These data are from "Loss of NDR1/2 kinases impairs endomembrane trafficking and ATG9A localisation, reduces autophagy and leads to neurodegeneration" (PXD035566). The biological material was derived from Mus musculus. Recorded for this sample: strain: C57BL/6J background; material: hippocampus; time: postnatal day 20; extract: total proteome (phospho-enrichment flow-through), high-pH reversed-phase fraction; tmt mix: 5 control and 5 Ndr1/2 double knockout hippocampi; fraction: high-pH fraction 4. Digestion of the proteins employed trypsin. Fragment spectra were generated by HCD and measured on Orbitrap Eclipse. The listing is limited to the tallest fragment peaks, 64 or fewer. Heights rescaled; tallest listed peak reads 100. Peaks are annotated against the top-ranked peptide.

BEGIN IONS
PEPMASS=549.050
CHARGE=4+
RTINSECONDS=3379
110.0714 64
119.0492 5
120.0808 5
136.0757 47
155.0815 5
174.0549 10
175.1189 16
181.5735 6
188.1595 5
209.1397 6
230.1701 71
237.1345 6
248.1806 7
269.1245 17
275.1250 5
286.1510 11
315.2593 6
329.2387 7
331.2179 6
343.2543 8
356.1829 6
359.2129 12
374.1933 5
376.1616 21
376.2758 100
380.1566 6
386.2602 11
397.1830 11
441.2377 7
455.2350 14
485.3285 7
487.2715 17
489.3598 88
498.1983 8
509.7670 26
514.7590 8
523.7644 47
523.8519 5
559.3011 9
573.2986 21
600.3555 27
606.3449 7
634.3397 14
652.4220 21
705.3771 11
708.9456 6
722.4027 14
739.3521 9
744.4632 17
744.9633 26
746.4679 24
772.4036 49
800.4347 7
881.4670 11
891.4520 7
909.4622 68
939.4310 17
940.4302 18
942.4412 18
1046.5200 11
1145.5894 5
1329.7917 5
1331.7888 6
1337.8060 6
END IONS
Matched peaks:
376.2758 → y1
489.3598 → y2
652.4220 → y3
329.2387 → b1
386.2602 → b2
485.3285 → b3
600.3555 → b4
772.4036 → b6
909.4622 → b7
455.2350 → b7 2+
1046.5200 → b8
523.7644 → b8 2+
1145.5894 → b9
573.2986 → b9 2+
891.4520 → b7-H2O
514.7590 → b8-H2O 2+
881.4670 → a7
155.0815 → internal PG
209.1397 → internal HV-CO
237.1345 → internal HV
269.1245 → internal PGN
275.1250 → internal HH
374.1933 → internal HHV
397.1830 → internal PGNQ
110.0714 → Imm-H
136.0757 → Imm-Y
230.1701 → tag ion
Top hit: (tmt)-VGVN(deam)GDHHVPGNQYLK(tmt), 0.99
PTMs: a TMT 6/10/11-plex tag on the N-terminus, deamidation on N4 and a TMT 6/10/11-plex tag on K16
Chemical formula: C92[13C]8H155N25[15N]2O28
Calculated mass: 2192.1744 Da
Source protein: Phospholipid phosphatase-related protein type 4 (Plppr4, Q7TME0)
Protein positions: 490-505
Organism: Mus musculus
Residues the ladder does not order: G5-D6, P10-Q13